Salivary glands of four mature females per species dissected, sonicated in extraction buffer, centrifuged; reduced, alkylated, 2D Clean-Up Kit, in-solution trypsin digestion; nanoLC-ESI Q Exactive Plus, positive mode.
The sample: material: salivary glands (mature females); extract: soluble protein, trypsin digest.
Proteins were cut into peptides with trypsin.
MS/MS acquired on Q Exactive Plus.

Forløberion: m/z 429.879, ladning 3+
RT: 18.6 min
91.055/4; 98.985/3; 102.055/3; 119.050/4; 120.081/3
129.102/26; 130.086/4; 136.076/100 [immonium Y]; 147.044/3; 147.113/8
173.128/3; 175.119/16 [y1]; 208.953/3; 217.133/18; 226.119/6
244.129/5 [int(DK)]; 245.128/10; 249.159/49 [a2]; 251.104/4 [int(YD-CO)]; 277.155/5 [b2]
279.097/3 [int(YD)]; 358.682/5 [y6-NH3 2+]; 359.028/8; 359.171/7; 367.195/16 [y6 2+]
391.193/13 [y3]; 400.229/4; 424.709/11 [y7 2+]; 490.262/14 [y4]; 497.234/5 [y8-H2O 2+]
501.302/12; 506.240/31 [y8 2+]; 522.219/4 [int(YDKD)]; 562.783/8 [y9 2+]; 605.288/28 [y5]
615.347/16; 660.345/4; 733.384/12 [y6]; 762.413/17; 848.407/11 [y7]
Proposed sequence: YIYDKDVTDR
Est. probability: 0.99
PTMs: none
Molecular formula: C57H86N14O20
Monoisotopic mass: 1286.6143 Da
Matched intensity: 67%
Backbone bonds with an ion: 8 of 9
Residues whose order the peaks leave open: T8-D9